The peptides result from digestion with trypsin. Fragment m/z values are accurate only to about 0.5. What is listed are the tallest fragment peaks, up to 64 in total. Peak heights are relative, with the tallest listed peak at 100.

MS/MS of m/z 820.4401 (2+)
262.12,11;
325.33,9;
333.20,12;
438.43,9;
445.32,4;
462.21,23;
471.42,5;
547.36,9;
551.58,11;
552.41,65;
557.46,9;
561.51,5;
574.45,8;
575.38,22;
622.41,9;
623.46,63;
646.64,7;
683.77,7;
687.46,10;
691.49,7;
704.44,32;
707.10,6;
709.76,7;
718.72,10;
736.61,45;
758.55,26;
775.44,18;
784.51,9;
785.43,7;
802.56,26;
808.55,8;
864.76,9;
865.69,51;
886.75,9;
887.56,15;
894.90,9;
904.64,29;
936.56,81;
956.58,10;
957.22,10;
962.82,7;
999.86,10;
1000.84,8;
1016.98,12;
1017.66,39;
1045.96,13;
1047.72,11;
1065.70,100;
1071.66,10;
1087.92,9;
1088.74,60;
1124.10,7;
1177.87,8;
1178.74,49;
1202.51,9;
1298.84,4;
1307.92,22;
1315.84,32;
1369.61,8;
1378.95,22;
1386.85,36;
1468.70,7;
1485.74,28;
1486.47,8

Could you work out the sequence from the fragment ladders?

The precursor has m/z 820.4401 and charge 2+, which gives a neutral mass of 1638.866 Da.

y ladder, starting at 19.018 for water plus a proton, read from the C-terminus:
y? 325.33: +306.31 = unidentified residues
y? 438.43: +113.10 = L/I
y? 552.41: +113.98 = N
y? 623.46: +71.05 = A
y? 736.61: +113.15 = L/I
y? 865.69: +129.08 = E
y? 936.56: +70.87 = A
y? 1065.70: +129.14 = E
y? 1178.74: +113.04 = L/I
y? 1307.92: +129.18 = E
y? 1378.95: +71.03 = A
Last y ion to whole peptide (MH+): 260.92 = a gap (could be C(+57.02) + T, or F + N, or M(+15.99) + N, in either order)

The b-ion series, read from the N-terminus, with a start of 1.007 (one proton):
b2 262.12: +261.11 = a gap (could be C(+57.02) + T, or F + N, or M(+15.99) + N, in either order)
b3 333.20: +71.08 = A
b4 462.21: +129.01 = E
b5 575.38: +113.17 = L/I
b6 704.44: +129.06 = E
b7 775.44: +71.00 = A
b8 904.64: +129.20 = E
b9 1017.66: +113.02 = L/I
b10 1088.74: +71.08 = A
b11 1202.51: +113.77 = N
b12 1315.84: +113.33 = L/I
b13 1386.85: +71.01 = A
b14 1485.74: +98.89 = V
Last b ion to MH+ minus water: 136.12 = unidentified residues

That gives [gap 261.11]AELEAELANLAV[gap 136.12]; these steps do not settle the rest. Any L could be I.

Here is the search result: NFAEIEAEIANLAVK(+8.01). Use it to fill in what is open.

261.11 Da is NF, whose residues add up to 261.111.
136.12 Da is K(+8.01), whose residues add up to 136.109.
Whole peptide: calculated 1638.871 Da, measured 1638.866.

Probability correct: 0.99
Fragment annotation: b2 (262.12), y3 (325.33), b3 (333.20), y4 (438.43), b4-NH3 (445.32), b4 (462.21), a5 (547.36), y5 (552.41), b5-H2O (557.46), b5 (575.38), y6 (623.46), b6-NH3 (687.46), b6 (704.44), y7 (736.61), b7-NH3 (758.55), b7 (775.44), y8 (865.69), b8-NH3 (887.56), b8 (904.64), y9 (936.56), b9 (1017.66), y10-H2O (1047.72), y10 (1065.70), b10-NH3 (1071.66), b10 (1088.74), y11 (1178.74), b11 (1202.51), b12-NH3 (1298.84), y12 (1307.92), b12 (1315.84), b13-NH3 (1369.61), y13 (1378.95), b13 (1386.85), b14-NH3 (1468.70), b14 (1485.74)